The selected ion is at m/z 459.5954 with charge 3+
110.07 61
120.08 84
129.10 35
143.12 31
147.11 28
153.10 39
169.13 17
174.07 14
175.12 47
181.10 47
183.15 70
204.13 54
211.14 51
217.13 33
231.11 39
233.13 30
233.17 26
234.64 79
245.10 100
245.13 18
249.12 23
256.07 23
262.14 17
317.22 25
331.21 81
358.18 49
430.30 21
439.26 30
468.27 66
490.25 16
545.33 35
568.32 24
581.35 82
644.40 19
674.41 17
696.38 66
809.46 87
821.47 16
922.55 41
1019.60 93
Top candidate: PM[Oxidation]LPLLDLHGVR [0.95]; alternatively P[Oxidation]MLPLLDLHGVR [0.05]
Positional isomers that this scan does not fully resolve.
Mods: oxidation on M2
Elemental formula: C62H105N17O16S
Theoretical neutral mass: 1375.7646 Da
Precursor mass error: -0.2 ppm
Explained intensity: 62%
Cleavages seen: 9 of 11
Precursor neutral mass: 1375.764 Da
Stretches of unproven order: P1-M2, G10-V11
Fragment assignments (best match):
110.07: immonium H
175.12: y1
181.10: b2-CH4SO
183.15: int. LP-CO
211.14: int. LP
234.64: y4++
245.10: b2
331.21: y3
358.18: b3
439.26: int. PLLD
468.27: y4
568.32: b5
581.35: y5
696.38: y6
809.46: y7
922.55: y8
1019.60: y9

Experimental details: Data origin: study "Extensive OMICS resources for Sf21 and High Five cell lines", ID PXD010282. The study covers Spodoptera frugiperda and Trichoplusia ni. Sample details: strain: Sf21; material: cells; extract: tryptic peptides, high pH reversed-phase prefractionated; method: MaxQuant Andromeda peak list, HCD FTMS. Protease: trypsin. Charge deconvolution was applied to those fragments whose charge was readable.